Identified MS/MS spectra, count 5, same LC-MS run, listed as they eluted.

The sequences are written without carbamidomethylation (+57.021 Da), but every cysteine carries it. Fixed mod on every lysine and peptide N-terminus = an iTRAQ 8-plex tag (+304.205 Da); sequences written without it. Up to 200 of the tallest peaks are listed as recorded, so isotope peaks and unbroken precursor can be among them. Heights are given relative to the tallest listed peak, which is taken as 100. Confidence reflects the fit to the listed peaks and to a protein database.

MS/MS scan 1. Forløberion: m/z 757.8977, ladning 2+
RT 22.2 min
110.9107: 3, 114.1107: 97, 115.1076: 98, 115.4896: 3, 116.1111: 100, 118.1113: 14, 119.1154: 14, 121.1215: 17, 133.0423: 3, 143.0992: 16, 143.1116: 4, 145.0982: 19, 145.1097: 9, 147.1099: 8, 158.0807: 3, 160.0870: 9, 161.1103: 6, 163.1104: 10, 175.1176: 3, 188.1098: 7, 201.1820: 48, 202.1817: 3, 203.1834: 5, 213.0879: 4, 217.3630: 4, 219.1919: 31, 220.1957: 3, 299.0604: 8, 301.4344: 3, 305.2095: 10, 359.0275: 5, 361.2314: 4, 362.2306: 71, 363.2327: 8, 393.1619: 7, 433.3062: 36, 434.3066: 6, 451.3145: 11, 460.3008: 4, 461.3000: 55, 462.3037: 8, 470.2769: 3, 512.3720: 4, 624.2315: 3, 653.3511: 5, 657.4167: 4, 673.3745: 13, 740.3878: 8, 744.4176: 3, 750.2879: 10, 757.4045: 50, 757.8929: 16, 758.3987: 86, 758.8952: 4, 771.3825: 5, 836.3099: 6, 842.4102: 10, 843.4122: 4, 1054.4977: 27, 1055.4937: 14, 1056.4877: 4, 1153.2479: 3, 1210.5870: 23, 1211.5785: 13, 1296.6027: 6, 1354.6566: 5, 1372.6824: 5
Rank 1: GVPDACCK
Probability: 95%
Share of listed intensity explained: 58%; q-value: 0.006; Species: Penaeus vannamei
What each peak is: tag reporter 114.11, tag reporter 115.11, tag reporter 116.11, tag reporter 118.11, tag reporter 119.12, tag reporter 121.12, immonium C(cam) 133.04, intact tag 305.21, b1+ 362.23, b1+ M+1 363.23, a2+ 433.31, a2+ M+1 434.31, y1+ 451.31, b2+ 461.30, b2+ M+1 462.30, b4+ 673.37, b5+ 744.42, prec++ 757.89, y3+ 771.38, y4+ 842.41, y4+ M+1 843.41, y6+ 1054.50, y6+ M+1 1055.49, y6+ M+2 1056.49

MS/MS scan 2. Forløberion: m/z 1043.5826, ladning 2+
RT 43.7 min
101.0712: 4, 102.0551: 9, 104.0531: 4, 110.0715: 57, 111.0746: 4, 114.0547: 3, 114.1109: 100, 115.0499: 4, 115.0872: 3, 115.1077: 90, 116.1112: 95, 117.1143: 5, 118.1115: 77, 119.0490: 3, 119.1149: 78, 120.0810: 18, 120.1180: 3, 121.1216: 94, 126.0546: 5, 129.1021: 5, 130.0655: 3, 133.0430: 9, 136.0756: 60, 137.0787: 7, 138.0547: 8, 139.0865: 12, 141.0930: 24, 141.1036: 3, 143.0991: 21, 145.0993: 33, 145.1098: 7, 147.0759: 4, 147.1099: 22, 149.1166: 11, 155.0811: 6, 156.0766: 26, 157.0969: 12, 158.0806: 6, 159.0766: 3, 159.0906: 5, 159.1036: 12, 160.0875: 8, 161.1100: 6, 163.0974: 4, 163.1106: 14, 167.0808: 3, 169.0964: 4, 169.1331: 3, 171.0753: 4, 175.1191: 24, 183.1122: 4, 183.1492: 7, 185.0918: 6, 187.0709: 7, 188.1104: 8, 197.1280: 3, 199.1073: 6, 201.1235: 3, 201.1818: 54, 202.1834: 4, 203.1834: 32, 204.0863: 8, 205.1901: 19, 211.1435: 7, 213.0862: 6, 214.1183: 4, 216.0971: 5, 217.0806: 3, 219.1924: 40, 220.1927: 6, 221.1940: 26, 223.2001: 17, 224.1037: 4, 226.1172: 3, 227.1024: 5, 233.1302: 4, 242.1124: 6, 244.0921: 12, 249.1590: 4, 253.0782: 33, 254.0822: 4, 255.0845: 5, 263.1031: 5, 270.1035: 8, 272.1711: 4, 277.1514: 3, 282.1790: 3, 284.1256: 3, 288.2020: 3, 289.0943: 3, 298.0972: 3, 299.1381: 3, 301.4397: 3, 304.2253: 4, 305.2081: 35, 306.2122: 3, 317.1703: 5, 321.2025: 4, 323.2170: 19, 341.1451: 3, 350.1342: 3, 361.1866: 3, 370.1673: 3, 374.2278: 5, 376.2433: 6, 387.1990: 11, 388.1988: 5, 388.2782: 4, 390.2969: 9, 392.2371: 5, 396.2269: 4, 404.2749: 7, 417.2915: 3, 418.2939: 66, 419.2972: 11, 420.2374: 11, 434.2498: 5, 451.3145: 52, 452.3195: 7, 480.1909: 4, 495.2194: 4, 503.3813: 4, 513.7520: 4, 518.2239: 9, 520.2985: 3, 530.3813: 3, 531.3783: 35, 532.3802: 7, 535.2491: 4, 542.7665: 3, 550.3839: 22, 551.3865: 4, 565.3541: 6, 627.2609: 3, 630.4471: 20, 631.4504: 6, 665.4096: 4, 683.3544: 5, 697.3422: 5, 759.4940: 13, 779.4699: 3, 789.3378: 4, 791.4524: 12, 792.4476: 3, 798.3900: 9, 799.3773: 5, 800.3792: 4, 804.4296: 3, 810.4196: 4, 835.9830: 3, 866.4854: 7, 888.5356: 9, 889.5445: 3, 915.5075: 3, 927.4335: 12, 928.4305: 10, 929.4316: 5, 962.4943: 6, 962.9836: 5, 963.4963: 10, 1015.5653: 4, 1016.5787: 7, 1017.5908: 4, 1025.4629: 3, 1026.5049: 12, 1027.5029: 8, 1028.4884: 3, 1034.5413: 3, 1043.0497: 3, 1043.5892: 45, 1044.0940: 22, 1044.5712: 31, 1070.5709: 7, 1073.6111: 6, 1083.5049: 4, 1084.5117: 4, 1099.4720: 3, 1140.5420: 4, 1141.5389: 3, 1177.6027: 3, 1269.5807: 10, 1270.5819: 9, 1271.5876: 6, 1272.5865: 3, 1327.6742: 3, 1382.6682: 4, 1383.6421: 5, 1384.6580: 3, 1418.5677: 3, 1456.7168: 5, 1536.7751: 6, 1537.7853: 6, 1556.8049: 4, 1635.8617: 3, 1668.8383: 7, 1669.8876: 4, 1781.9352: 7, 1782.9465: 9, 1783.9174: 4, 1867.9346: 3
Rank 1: ILVEEQGFSNDVK
Probability: 99%
Share of listed intensity explained: 39%; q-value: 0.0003; Species: Penaeus vannamei
What each peak is: immonium Q 101.07, immonium E 102.06, tag reporter 114.11, tag reporter 115.11, tag reporter 116.11, tag reporter 117.11, tag reporter 118.11, tag reporter 119.11, tag reporter 120.12, tag reporter 121.12, a1+ 390.30, b1+ 418.29, b1+ M+1 419.30, y1+ 451.31, y1+ M+1 452.32, a2+ 503.38, b2+ 531.38, b2+ M+1 532.38, y2+ 550.38, y2+ M+1 551.39, b3+ 630.45, b3+ M+1 631.45, y3+ 665.41, b4+ 759.49, y5+ 866.49, b5+ 888.54, b5+ M+1 889.54, b6+ 1016.58, b6+ M+1 1017.59, y7+ 1070.57, b7+ 1073.61, y9+ 1327.67, y10+ 1456.72, b11+ 1536.78, b11+ M+1 1537.79, b12+ 1635.86

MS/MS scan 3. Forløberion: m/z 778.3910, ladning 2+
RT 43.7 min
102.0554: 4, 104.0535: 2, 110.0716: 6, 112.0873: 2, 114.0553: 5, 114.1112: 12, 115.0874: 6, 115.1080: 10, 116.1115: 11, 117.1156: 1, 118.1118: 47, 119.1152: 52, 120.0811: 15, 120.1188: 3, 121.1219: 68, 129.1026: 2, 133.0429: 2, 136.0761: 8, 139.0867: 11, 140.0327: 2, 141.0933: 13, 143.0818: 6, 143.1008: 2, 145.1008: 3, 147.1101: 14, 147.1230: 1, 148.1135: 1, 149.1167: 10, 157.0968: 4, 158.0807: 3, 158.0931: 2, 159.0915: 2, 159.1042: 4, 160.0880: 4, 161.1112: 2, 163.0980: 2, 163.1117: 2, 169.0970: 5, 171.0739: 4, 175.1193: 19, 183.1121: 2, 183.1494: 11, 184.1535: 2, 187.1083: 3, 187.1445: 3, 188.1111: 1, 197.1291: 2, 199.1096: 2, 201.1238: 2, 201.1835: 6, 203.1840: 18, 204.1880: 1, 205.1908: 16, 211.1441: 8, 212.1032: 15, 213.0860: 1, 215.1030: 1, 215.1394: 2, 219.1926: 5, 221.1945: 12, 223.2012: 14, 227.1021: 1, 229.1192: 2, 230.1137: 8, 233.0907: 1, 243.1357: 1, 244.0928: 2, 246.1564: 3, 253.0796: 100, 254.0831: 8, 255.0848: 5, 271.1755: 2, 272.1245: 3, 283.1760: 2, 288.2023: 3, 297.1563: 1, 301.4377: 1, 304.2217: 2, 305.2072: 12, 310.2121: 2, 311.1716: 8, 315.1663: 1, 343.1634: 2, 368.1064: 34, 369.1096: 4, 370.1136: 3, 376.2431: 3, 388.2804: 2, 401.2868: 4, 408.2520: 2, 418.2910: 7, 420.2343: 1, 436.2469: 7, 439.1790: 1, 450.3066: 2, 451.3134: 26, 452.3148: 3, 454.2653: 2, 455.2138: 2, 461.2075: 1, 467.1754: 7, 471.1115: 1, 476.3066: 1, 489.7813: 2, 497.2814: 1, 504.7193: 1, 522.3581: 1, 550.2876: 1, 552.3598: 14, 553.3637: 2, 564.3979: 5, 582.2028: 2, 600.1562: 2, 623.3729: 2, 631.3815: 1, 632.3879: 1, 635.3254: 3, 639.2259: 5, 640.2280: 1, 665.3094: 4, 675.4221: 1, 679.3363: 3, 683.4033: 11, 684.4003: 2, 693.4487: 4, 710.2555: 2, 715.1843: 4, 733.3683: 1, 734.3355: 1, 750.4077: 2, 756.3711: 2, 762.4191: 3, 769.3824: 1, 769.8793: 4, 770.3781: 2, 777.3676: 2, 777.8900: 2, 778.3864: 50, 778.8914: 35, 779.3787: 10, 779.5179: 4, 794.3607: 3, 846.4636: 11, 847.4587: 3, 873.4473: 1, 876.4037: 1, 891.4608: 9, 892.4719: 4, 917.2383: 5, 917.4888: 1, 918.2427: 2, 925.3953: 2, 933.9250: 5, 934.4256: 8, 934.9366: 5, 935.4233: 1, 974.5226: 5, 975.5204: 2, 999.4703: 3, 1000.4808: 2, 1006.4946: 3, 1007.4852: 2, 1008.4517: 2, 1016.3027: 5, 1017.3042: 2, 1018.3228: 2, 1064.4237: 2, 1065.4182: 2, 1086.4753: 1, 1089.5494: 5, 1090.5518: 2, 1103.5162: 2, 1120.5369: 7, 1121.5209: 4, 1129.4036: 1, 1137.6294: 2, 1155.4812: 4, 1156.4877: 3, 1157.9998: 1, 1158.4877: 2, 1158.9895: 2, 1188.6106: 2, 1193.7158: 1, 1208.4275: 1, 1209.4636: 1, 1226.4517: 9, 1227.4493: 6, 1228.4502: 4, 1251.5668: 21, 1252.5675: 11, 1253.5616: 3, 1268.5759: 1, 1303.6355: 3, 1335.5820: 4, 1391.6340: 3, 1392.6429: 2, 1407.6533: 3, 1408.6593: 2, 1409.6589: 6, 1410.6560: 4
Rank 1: MNDEMTELIR
Probability: 90%
Share of listed intensity explained: 36%; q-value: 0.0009; Species: Penaeus vannamei
What each peak is: immonium E 102.06, immonium M 104.05, immonium R-NH3 112.09, tag reporter 114.11, tag reporter 115.11, tag reporter 116.11, tag reporter 117.12, tag reporter 118.11, tag reporter 119.12, tag reporter 120.12, tag reporter 121.12, y1-NH3+ 158.09, y1+ 175.12, y2-NH3+ 271.18, y2+ 288.20, y3+ 401.29, a1+ 408.25, b1+ 436.25, b2+ 550.29, y5+ 631.38, b3+ 665.31, y6+ 762.42, prec-H2O++ 769.38, prec-NH3++ 769.88, prec-NH3++ M+1 770.38, prec++ 778.39, prec++ M+1 778.89, b4+ 794.36, y7-H2O+ 873.45, y7+ 891.46, y7+ M+1 892.47, b5+ 925.40, y8+ 1006.49, b6-H2O+ 1008.45, y9-NH3+ 1103.52, y9+ 1120.54, b7+ 1155.48, b7+ M+1 1156.49, b8-NH3+ 1251.57, b8-NH3+ M+1 1252.57, b8-NH3+ M+2 1253.56, b8+ 1268.58

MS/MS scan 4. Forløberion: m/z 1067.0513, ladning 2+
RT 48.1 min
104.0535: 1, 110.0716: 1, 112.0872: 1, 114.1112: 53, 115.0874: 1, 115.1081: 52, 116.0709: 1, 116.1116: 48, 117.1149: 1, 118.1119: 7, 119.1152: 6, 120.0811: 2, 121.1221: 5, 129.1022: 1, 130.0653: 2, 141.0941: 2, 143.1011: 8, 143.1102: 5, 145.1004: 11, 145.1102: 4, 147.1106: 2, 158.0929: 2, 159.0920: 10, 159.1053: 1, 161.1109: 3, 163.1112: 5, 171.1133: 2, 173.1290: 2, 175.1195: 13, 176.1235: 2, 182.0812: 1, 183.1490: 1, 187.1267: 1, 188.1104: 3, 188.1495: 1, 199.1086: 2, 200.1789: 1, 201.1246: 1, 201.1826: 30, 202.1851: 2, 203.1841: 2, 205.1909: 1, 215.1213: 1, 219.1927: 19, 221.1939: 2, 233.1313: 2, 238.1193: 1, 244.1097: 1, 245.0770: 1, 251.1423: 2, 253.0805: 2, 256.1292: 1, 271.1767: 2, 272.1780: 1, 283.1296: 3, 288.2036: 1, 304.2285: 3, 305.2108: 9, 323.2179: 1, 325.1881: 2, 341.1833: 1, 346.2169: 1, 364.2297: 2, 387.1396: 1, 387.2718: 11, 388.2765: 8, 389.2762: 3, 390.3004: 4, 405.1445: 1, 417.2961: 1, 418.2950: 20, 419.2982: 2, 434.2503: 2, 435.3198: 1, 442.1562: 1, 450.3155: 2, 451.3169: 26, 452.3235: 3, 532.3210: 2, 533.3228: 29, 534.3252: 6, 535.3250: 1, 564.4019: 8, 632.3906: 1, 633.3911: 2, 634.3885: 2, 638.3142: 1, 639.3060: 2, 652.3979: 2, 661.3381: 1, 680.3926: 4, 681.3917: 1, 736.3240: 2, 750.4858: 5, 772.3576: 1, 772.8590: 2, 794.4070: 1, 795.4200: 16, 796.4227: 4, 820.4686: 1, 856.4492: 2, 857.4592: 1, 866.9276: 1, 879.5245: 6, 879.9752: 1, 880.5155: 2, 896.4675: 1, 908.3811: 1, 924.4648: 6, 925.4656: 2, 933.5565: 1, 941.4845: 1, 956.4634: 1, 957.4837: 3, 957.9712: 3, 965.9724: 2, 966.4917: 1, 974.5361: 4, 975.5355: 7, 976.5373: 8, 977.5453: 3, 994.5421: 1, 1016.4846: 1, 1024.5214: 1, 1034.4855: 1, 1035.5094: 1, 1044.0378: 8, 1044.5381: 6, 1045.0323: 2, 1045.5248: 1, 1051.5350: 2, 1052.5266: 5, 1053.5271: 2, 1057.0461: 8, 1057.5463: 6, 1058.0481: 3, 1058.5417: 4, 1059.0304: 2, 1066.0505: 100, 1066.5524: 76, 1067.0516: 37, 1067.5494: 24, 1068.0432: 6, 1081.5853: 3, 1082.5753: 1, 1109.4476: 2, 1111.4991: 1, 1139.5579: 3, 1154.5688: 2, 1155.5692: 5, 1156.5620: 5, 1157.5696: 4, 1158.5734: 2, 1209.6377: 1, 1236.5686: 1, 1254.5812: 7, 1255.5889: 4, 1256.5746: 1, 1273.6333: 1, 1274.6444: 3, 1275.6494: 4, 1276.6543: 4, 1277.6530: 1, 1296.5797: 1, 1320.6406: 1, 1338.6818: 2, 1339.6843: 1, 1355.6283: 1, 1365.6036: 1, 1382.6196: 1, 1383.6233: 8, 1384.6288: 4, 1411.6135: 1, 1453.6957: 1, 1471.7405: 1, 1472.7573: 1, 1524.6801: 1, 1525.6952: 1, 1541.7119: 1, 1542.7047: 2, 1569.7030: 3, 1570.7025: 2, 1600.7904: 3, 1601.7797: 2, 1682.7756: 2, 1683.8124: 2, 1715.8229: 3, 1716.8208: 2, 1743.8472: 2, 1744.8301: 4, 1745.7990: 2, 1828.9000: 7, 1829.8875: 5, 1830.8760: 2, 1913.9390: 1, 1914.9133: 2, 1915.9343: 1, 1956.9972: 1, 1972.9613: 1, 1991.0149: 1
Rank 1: LDFDEQSDEWLK
Probability: 99%
Share of listed intensity explained: 47%; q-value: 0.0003; Species: Penaeus vannamei
What each peak is: tag reporter 114.11, tag reporter 115.11, tag reporter 116.11, tag reporter 117.11, tag reporter 118.11, tag reporter 119.12, tag reporter 121.12, immonium W 159.09, internal DE 245.08, intact tag 305.21, a1+ 390.30, b1+ 418.30, b1+ M+1 419.30, y1+ 451.32, y1+ M+1 452.32, b2+ 533.32, b2+ M+1 534.33, b2+ M+2 535.33, y2+ 564.40, a3+ 652.40, y8-NH3++ 661.34, b3+ 680.39, b3+ M+1 681.39, y3+ 750.49, b4+ 795.42, b4+ M+1 796.42, y4+ 879.52, a5+ 896.47, b5+ 924.46, b5+ M+1 925.47, y5-H2O+ 976.54, y5-H2O+ M+1 977.55, y5+ 994.54, a6+ 1024.52, b6-NH3+ 1035.51, b6+ 1052.53, b6+ M+1 1053.53, prec++ 1067.05, prec++ M+1 1067.55, prec++ M+2 1068.04, y6+ 1081.59, b7+ 1139.56, y7+ 1209.64, b8-H2O+ 1236.57, b8+ 1254.58, b8+ M+1 1255.59, y8+ 1338.68, y8+ M+1 1339.68, a9+ 1355.63, b9-H2O+ 1365.60, b9+ 1383.62, b9+ M+1 1384.63, y9+ 1453.70, a10+ 1541.71, a10+ M+1 1542.70, b10+ 1569.70, b10+ M+1 1570.70, y10+ 1600.79, b11+ 1682.78, y11+ 1715.82, y11+ M+1 1716.82

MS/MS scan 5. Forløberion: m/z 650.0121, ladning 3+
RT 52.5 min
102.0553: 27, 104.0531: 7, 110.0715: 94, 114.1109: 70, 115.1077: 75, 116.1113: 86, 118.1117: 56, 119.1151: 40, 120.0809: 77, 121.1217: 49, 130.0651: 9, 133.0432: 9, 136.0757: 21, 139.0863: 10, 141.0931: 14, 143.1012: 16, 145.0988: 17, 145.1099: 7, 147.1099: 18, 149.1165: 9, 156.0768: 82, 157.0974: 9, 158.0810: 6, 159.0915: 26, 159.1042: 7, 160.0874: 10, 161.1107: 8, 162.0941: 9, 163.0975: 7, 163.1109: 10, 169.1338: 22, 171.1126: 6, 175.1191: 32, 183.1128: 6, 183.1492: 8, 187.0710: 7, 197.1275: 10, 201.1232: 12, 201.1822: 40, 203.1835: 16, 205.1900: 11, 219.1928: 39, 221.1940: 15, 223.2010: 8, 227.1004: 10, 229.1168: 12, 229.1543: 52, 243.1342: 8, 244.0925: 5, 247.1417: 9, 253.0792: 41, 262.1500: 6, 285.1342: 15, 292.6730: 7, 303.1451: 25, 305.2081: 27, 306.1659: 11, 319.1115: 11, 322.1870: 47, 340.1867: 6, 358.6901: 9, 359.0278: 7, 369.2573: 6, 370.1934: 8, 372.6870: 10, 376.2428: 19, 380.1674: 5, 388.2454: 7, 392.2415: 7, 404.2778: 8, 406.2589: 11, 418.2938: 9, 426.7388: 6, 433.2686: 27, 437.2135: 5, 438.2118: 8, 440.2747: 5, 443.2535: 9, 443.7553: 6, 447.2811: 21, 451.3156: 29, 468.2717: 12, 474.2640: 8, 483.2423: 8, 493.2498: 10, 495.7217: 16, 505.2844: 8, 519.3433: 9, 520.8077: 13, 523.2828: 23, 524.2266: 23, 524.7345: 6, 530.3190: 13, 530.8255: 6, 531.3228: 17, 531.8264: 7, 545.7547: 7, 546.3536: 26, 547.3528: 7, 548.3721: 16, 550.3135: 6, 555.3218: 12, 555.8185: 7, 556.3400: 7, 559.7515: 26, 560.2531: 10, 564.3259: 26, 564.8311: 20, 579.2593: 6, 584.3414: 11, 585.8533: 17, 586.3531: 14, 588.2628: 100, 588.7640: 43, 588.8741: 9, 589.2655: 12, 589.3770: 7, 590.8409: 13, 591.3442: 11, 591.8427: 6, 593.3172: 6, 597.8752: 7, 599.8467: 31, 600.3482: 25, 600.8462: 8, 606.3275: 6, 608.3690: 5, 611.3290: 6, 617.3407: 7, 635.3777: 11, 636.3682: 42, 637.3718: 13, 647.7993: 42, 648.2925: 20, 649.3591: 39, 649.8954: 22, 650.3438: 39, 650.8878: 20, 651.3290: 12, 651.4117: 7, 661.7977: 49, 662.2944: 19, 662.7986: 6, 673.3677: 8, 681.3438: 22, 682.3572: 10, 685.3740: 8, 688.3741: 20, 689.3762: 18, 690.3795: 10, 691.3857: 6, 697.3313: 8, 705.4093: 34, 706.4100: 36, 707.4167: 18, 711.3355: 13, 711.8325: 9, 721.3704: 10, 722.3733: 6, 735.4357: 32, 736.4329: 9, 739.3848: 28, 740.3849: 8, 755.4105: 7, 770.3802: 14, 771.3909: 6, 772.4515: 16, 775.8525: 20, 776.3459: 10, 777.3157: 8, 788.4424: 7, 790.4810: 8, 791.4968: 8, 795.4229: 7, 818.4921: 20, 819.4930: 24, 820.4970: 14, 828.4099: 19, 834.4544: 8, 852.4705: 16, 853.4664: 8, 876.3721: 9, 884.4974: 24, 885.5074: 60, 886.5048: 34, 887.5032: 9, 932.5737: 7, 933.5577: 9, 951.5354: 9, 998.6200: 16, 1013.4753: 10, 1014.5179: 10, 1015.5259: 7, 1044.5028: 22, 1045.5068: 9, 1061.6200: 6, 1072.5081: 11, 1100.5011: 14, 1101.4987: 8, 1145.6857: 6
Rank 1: SMLVISGGEGYIDFR
Probability: 90%
Share of listed intensity explained: 20%; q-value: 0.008; Species: Penaeus vannamei
What each peak is: immonium E 102.06, immonium M 104.05, tag reporter 114.11, tag reporter 115.11, tag reporter 116.11, tag reporter 118.11, tag reporter 119.12, tag reporter 121.12, immonium Y 136.08, y1+ 175.12, y2+ 322.19, b1+ 392.24, y3+ 437.21, b2+ 523.28, a3+ 608.37, b3+ 636.37, b3+ M+1 637.37, b4+ 735.44, b4+ M+1 736.43, y6+ 770.38, y9+ 1013.48, y10+ 1100.50, y10+ M+1 1101.50
Another precursor seems to contribute: TIEGILEPVAQQVSR (3+), giving y2+ 262.15, b2+ 519.34, y6+ 688.37, b4+ 705.41, b5+ 818.49, y8+ 884.50

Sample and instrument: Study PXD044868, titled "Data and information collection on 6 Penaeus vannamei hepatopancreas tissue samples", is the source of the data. The sample was obtained from Penaeus vannamei. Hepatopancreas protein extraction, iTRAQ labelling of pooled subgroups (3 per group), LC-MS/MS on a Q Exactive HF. Recorded for this sample: material: hepatopancreas; treatment: white spot syndrome virus infection; time: 12 h post infection. For digestion, trypsin was used. Run on Q Exactive HF.